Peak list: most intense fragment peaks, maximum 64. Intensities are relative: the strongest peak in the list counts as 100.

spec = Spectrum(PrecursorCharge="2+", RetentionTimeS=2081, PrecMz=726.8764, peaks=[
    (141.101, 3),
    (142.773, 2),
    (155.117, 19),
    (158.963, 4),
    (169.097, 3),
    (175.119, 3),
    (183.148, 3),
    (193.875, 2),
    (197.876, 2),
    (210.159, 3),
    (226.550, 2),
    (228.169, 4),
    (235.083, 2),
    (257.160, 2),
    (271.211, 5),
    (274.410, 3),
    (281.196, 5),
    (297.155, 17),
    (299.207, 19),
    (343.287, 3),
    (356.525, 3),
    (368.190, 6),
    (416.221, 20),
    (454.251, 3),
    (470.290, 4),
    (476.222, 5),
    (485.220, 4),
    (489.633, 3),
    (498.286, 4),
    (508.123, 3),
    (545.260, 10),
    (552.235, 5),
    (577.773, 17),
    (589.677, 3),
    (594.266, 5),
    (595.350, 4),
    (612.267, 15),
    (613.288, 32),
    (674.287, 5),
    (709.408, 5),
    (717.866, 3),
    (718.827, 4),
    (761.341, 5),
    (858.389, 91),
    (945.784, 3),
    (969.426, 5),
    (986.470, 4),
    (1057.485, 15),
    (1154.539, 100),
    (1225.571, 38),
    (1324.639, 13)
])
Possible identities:
* KVAPAQPSEEGPSR (0.99)
Modifications: none | Formula: C61H101N19O22 | Theoretical neutral mass: 1451.7369 Da | Precursor mass error: +1.0 ppm | Explained intensity: 79% | Bonds covered: 10 of 13 | Species: Rattus norvegicus | Measured neutral mass: 1451.738 Da | Cleavage: one end was not made by the enzyme | Residues the ladder does not order: S8-E9, G11-S13
Fragment annotation:
* 141.101 = internal AP-CO
* 169.097 = internal AP
* 175.119 = y1
* 210.159 = b2-H2O
* 228.169 = b2
* 271.211 = a3
* 281.196 = b3-H2O
* 297.155 = internal PAQ
* 299.207 = b3
* 368.190 = internal APAQ
* 416.221 = y4
* 485.220 = y9-NH3 2+
* 545.260 = y5
* 577.773 = y11 2+
* 595.350 = b6
* 613.288 = y12 2+
* 717.866 = p-H2O 2+
* 761.341 = y7
* 858.389 = y8
* 969.426 = y9-NH3
* 986.470 = y9
* 1057.485 = y10
* 1154.539 = y11
* 1225.571 = y12
* 1324.639 = y13

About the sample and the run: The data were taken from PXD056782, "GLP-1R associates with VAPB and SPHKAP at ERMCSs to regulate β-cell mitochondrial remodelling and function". Sample: Rattus norvegicus. Anti-FLAG bead pull-down of SNAP/FLAG-hGLP-1R from INS-1 832/3 lysates; on-bead trypsin digestion in 1 M urea, C18 desalting; nano-LC on 75 cm C18 column, 90 min gradient; Q Exactive positive-mode DDA top-12 HCD. Recorded for this sample: material: beta cell line (insulinoma cells); extract: anti-FLAG co-immunoprecipitate, on-bead tryptic digest. Protein digestion was performed with trypsin. Run on Q Exactive, fragmented with HCD.